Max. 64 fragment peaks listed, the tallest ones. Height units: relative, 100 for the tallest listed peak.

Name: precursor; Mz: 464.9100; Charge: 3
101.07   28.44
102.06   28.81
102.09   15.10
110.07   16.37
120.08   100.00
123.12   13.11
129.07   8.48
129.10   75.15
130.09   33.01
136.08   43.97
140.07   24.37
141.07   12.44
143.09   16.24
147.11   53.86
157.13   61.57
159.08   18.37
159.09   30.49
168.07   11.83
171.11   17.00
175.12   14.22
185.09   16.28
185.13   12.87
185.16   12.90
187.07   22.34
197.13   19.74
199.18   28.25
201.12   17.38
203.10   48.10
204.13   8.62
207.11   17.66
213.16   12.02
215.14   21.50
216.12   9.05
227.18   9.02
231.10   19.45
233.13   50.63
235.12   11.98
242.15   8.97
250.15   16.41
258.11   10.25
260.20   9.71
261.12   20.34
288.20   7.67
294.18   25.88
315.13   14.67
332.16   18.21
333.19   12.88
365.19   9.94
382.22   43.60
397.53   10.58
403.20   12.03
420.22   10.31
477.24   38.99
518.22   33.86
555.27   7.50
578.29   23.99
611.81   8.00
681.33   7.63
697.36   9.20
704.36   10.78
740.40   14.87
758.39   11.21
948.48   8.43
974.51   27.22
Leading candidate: ALPYAADLTGSWK
Confidence in the match: near certain, 99%
Elemental formula: C65H97N15O19 | Calculated monoisotopic mass: 1391.7085 Da | Share of listed intensity explained: 34% | Cleavages seen: 7 of 12 | Species: Danio rerio | Stretches of unproven order: A1-L2, P3-Y4, A5-L8
Identified fragments:
* 147.11 = y1+
* 333.19 = y2+
* 420.22 = y3+
* 477.24 = y4+
* 578.29 = y5+
* 948.48 = y9+
* 185.13 = b2+
* 129.10 = y1-H2O+
* 130.09 = y1-NH3+
* 403.20 = y3-NH3+
* 157.13 = a2+
* 258.11 = int. AAD
* 332.16 = int. PYA
* 518.22 = int. PYAAD
* 136.08 = imm Y
* 159.09 = imm W

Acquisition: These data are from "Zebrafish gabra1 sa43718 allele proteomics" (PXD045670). Sample: Danio rerio. Sample conditions: material: whole brain homogenate. The protease here was trypsin. Note that the instrument was Q Exactive.